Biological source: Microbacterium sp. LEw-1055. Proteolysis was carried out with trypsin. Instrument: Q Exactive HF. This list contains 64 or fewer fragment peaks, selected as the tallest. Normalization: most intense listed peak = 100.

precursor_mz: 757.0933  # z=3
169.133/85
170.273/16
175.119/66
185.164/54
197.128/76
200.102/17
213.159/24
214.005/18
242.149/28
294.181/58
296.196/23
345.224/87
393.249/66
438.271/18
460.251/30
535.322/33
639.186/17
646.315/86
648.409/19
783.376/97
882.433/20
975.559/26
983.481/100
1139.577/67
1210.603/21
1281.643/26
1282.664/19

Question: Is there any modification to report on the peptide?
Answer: The answer is no.

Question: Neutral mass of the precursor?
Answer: The value is 2268.258 Da, the product of (m/z − 1.00728) and 3.

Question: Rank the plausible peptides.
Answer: LVPPVVAALQAAGVTVHADDAVR 99%

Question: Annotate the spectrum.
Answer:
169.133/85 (int(VP-CO))
170.273/16 (unassigned)
175.119/66 (y1)
185.164/54 (a2)
197.128/76 (int(VP))
200.102/17 (int(QA))
213.159/24 (b2)
214.005/18 (unassigned)
242.149/28 (int(LQ))
294.181/58 (int(VPP))
296.196/23 (int(PVV))
345.224/87 (y3)
393.249/66 (int(VPPV))
438.271/18 (int(PVVAA))
460.251/30 (y4)
535.322/33 (int(PPVVAA))
639.186/17 (unassigned)
646.315/86 (y6)
648.409/19 (unassigned)
783.376/97 (y7)
882.433/20 (y8)
975.559/26 (unassigned)
983.481/100 (y9)
1139.577/67 (y11)
1210.603/21 (y12)
1281.643/26 (y13)
1282.664/19 (unassigned)

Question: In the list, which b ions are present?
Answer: b2.

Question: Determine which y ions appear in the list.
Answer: y1, y3, y4, y6, y7, y8, y9, y11, y12 and y13.

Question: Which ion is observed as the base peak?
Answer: The peak at m/z 983.481 comes from y9, that is, the last 9 residues (TVHADDAVR), charge 1+.